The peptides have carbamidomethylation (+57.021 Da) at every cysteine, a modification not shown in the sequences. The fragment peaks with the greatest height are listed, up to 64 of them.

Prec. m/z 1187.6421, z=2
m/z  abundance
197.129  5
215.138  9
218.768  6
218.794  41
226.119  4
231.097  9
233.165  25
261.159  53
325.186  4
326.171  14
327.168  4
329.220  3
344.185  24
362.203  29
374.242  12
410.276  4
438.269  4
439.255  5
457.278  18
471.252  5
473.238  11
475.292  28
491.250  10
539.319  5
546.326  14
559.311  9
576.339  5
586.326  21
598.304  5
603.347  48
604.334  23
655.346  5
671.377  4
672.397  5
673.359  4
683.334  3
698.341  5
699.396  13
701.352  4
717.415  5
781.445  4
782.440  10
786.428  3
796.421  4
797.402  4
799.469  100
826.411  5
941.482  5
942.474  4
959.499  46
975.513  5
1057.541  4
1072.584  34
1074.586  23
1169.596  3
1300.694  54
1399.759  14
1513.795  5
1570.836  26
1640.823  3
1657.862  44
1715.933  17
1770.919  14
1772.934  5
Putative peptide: LFLTELSGNVIDLCPVGALTNK, secure
Precursor error: +3.5 ppm
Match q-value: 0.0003
Observed mass: 2373.270 Da
Order not fixed by the main ion series: L1-F2, I11-D12, P15-V16, A18-L19, T20-K22
Peak labels: 362.203 is y3 | 546.326 is y5 | 603.347 is y6 | 799.469 is y8 | 959.499 is y9 | 1072.584 is y10 | 1300.694 is y12 | 1399.759 is y13 | 1513.795 is y14 | 1570.836 is y15 | 1657.862 is y16 | 1770.919 is y17 | 261.159 is b2 | 374.242 is b3 | 475.292 is b4 | 604.334 is b5 | 717.415 is b6 | 975.513 is b9 | 1074.586 is b10 | 782.440 is y8-17 | 941.482 is y9-18 | 942.474 is y9-17 | 1169.596 is y11-18 | 1640.823 is y16-17 | 457.278 is b4-18 | 586.326 is b5-18 | 233.165 is a2 | 576.339 is a5 | 197.129 is int. PV | 215.138 is int. LT | 231.097 is int. TE | 325.186 is int. PVGA | 438.269 is int. PVGAL | 491.250 is int. FLTE | 539.319 is int. PVGALT

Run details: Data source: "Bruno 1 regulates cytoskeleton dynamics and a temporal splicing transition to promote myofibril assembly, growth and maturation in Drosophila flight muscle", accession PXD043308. Sampled organism(s): Drosophila melanogaster. The sample was digested using trypsin. Acquired on Q Exactive HF with HCD.